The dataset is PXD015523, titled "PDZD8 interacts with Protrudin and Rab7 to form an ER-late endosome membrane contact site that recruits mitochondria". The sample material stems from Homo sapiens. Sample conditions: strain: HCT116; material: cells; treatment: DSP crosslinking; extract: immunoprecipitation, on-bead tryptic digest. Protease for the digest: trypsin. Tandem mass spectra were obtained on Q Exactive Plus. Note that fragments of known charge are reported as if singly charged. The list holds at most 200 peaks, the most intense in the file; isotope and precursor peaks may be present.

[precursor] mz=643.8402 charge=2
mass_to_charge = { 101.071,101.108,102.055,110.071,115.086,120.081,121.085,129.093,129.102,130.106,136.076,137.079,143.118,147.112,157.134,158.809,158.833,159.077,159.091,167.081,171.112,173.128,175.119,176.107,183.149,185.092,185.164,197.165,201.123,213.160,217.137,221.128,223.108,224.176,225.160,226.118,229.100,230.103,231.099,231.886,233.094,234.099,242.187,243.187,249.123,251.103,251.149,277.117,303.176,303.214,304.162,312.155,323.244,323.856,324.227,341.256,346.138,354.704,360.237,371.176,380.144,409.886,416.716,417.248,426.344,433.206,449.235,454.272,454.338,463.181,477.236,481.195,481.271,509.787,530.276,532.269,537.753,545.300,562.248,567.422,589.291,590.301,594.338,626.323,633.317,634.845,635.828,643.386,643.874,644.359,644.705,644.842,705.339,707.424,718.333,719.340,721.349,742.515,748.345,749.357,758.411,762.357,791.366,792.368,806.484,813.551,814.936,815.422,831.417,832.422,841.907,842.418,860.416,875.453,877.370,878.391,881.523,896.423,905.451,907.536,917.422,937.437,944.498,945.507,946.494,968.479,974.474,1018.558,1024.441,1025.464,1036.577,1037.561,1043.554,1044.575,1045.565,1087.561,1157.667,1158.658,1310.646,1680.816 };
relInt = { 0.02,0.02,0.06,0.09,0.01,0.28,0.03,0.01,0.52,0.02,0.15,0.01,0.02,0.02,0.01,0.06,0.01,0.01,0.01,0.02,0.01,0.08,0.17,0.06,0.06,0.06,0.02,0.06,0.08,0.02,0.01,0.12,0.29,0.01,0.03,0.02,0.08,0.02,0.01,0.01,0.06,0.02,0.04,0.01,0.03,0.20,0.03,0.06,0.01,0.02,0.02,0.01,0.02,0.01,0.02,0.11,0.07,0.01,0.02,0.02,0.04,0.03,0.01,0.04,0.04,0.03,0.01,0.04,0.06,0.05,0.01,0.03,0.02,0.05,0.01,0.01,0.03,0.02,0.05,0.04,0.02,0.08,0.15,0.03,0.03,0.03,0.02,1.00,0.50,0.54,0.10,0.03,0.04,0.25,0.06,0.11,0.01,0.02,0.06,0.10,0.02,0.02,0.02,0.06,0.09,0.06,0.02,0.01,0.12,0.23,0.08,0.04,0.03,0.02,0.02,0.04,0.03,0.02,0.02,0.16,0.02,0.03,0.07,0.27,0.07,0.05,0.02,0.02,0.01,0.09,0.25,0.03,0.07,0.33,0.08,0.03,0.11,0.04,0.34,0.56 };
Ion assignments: 101.108: Imm-K | 102.055: Imm-E | 120.081: Imm-F | 121.085: Imm-F M+1 | 136.076: Imm-Y | 137.079: Imm-Y M+1 | 175.119: y1 | 223.108: a2 | 233.094: b2-H2O | 234.099: b2-H2O M+1 | 251.103: b2 | 303.214: y2 | 360.237: y3 | 380.144: b3 | 454.272: y8 2+ | 463.181: b4-H2O | 481.195: b4 | 509.787: y9-H2O 2+ | 562.248: b5-H2O | 594.338: y5 | 634.845: p-H2O 2+ | 707.424: y6 | 762.357: b7-H2O | 806.484: y7 | 907.536: y8 | 1018.558: y9-H2O | 1036.577: y9
Sequence: SYETVLSFGKR
How sure: 99%
Alternatives: -
Mods: none
Molecular formula: C58H91N15O18
Error: -0.6 ppm
Share of listed intensity explained: 24%
Bond coverage: 8 of 10
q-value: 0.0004
Observed mass: 1285.666 Da